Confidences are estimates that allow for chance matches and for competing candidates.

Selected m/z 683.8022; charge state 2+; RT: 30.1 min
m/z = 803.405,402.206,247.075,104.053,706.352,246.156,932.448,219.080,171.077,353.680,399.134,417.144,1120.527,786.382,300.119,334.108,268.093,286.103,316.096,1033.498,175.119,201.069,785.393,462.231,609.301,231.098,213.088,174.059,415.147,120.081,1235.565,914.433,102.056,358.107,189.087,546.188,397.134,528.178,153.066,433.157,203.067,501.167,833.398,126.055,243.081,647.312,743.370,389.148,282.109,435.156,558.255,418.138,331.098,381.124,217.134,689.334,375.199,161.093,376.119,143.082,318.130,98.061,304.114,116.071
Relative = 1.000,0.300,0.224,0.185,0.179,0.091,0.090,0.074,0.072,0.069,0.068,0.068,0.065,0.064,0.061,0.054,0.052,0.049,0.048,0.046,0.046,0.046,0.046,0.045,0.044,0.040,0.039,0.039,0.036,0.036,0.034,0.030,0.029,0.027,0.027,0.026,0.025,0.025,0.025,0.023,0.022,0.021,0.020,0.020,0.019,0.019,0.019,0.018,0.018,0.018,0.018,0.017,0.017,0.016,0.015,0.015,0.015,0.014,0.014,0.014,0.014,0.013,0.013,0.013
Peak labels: y7 (803.41), y7^2+ (402.21), b2 (247.08), M immonium (104.05), y6 (706.35), y2 (246.16), y8 (932.45), a2 (219.08), ST-H2O internal (171.08), y6^2+ (353.68), b4-H2O (417.14), y10 (1120.53), y7-NH3 (786.38), STE-H2O internal (300.12), b3 (334.11), DST-H2O internal (286.10), b3-H2O (316.10), y9 (1033.50), y1 (175.12), y7-H2O (785.39), y4 (462.23), y5 (609.30), TE internal (231.10), TE-H2O internal (213.09), F immonium (120.08), y11 (1235.57), y8-H2O (914.43), E immonium (102.06), ST internal (189.09), b5-H2O (546.19), DSTE internal (433.16), DS internal (203.07), b4 (435.16), PPFSE internal (558.26), y3 (375.20), ST-CO internal (161.09), STE internal (318.13), DST internal (304.11)
Putative peptide: MDSTEPPFSEAR - 99%
Modifications: none
Chemical formula: C57H87N15O22S
Theoretical neutral mass: 1365.5871 Da
Precursor error: +2.0 ppm
Explained intensity: 84%
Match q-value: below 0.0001

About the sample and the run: Digested with trypsin. Spectra were acquired by HCD fragmentation.